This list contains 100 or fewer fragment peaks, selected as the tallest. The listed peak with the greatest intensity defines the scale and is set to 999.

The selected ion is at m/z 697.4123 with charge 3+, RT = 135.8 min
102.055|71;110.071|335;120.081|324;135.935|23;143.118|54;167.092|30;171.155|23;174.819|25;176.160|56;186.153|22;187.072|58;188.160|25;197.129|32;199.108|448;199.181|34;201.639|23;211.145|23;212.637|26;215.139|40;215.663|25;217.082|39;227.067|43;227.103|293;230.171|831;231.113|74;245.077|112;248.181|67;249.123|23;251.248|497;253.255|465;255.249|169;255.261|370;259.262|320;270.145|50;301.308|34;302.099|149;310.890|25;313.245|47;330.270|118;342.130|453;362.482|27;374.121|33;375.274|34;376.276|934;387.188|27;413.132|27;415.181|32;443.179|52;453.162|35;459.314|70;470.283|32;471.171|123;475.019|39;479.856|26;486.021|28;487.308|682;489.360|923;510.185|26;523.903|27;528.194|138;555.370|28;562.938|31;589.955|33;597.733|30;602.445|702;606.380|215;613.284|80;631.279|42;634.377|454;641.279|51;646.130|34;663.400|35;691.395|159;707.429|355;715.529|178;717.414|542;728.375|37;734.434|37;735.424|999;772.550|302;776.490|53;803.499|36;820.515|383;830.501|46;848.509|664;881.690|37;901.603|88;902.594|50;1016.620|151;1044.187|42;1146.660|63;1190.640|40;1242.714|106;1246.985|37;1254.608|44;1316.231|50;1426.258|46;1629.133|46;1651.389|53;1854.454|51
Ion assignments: 376.276: y1 | 489.360: y2 | 602.445: y3 | 715.529: y4 | 772.550: y5 | 1016.620: y7 | 1242.714: y9 | 487.308: b2 | 634.377: b3 | 735.424: b4 | 848.509: b5 | 470.283: b2-NH3 | 717.414: b4-H2O | 830.501: b5-H2O | 330.270: a1 | 459.314: a2 | 606.380: a3 | 707.429: a4 | 820.515: a5 | 187.072: int(EG) | 197.129: int(TL-H2O) | 199.108: int(PE-CO) | 211.145: int(LP) | 215.139: int(TL) | 217.082: int(ED-CO) | 227.067: int(ED-H2O) | 227.103: int(PE) | 231.113: int(FT-H2O) | 245.077: int(ED) | 249.123: int(FT) | 302.099: int(DEG) | 342.130: int(PED) | 374.121: int(EDE) | 415.181: int(DEGL) | 471.171: int(PEDE) | 528.194: int(PEDEG) | 641.279: int(PEDEGL) | 102.055: Imm-E | 120.081: Imm-F | 230.171: intact tag
Suggested sequence: K(tmt)EFTLPEDEGLLLK(tmt) (99%)
Modified residues: a TMT 6/10/11-plex tag on K1 and a TMT 6/10/11-plex tag on K14; Precursor mass error: +3.5 ppm; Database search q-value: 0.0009; Observed mass: 2089.215 Da

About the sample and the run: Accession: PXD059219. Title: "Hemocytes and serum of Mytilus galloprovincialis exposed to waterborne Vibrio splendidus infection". Organism: Mytilus galloprovincialis. Proteolysis: trypsin. For these measurements the instrument was LTQ Orbitrap Elite.